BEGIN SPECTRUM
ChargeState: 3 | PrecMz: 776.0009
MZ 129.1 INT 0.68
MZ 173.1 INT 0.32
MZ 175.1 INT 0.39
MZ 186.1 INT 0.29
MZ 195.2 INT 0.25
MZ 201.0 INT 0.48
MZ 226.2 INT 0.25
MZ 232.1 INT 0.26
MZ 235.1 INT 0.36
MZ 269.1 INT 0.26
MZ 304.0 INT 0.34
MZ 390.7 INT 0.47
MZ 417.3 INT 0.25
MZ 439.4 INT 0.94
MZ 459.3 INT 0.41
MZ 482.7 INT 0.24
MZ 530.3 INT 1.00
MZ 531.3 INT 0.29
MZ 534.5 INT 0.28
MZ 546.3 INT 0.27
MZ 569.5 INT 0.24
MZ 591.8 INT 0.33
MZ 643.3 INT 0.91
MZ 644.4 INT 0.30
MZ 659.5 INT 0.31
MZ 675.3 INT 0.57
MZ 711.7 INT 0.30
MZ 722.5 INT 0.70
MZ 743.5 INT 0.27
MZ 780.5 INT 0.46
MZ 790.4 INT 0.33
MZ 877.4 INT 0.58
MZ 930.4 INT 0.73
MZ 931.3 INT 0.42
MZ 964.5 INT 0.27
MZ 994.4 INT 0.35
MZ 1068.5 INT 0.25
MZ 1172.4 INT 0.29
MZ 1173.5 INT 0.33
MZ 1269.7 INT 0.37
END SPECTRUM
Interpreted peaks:
175.1 y1 +R
232.1 y2 +G
173.1 y3++ +I
459.3 y4 +N
530.3 y5 +A
643.3 y6 +I
780.5 y7 +H
390.7 y7++
877.4 y8 +P
439.4 y8++
964.5 y9 +S
482.7 y9++
534.5 y10++ +C
591.8 y11++ +D
1269.7 y12 +S
743.5 parent-H3PO4+++
531.3 y5 M+1
644.4 y6 M+1
Candidate peptides: {"QM(ox)EKDET(ph)VSDCSPHIANIGR": "50%", "QM(ox)EKDETVS(ph)DCSPHIANIGR": "45%"}
The fragments leave the site open.
Source protein: F-actin-capping protein subunit beta (Capzb, Q5XI32)
Organism: Rattus norvegicus
Measured neutral mass: 2324.981 Da

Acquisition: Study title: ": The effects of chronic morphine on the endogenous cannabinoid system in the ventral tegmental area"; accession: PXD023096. Species of origin: Rattus norvegicus. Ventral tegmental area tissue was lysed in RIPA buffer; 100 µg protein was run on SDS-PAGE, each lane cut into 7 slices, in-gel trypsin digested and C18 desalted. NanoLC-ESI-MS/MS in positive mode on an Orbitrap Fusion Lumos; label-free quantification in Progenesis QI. The sample: strain: Sprague Dawley; material: ventral tegmental area tissue; extract: RIPA lysate, SDS-PAGE in-gel trypsin digest. Acquisition instrument: Orbitrap Fusion Lumos. The fragment scans are low resolution (about ±0.5 m/z).